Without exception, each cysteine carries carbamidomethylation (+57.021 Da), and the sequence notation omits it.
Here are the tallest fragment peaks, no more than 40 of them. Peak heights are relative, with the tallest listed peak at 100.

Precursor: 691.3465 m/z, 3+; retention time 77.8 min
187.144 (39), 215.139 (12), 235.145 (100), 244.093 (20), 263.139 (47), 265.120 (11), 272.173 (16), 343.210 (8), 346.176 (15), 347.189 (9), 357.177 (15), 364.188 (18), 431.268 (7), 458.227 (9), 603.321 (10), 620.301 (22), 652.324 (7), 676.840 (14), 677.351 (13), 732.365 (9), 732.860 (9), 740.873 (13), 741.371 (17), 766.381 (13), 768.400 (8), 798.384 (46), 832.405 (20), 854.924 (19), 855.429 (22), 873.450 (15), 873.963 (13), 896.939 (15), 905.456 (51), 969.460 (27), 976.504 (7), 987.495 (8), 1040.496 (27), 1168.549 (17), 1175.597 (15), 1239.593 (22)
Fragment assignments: 272.173 is y(2) | 343.210 is y(3) | 603.321 is y(5) | 832.405 is y(7) | 969.460 is y(8) | 1040.496 is y(9) | 1168.549 is y(10) | 1239.593 is y(11) | 620.301 is y(11)^2 | 676.840 is y(12)^2 | 740.873 is y(13)^2 | 798.384 is y(14)^2 | 854.924 is y(15)^2 | 905.456 is y(16)^2 | 263.139 is b(2) | 364.188 is b(3) | 768.400 is y(7)-CH4SO | 976.504 is y(9)-CH4SO | 1175.597 is y(11)-CH4SO | 732.365 is y(13)-NH3^2 | 766.381 is y(14)-CH4SO^2 | 873.450 is y(16)-CH4SO^2 | 896.939 is y(16)-NH3^2 | 346.176 is b(3)-H2O | 235.145 is a(2) | 187.144 is int TI-CO | 215.139 is int TI | 244.093 is int DQ | 265.120 is int YT | 357.177 is int IDQ | 458.227 is int TIDQ | 732.860 is y(13)-NH3^2 isotope | 741.371 is y(13)^2 isotope | 855.429 is y(15)^2 isotope
Likeliest peptide: VYTIDQIAQAHNDLM[+15.9949]APR - 99%
Mods: oxidation on M15
Chemical formula: C89H142N26O29S
Theoretical neutral mass: 2071.0157 Da
Precursor mass error: +1.0 ppm
Source protein: Quinone oxidoreductase (BV898_05089, A0A1W0X0P3)
Protein's organism: Hypsibius exemplaris
Residues the ladder does not order: V1-Y2, N12-D13, L14-M15, P17-R18

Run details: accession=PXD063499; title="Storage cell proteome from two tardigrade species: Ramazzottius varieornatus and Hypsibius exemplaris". The study covers Ramazzottius varieornatus and Hypsibius exemplaris. Sample conditions: material: storage cells; treatment: starved 48 h. For digestion, trypsin was used. Peptides were fragmented with HCD and the spectra were recorded on Orbitrap Exploris 480.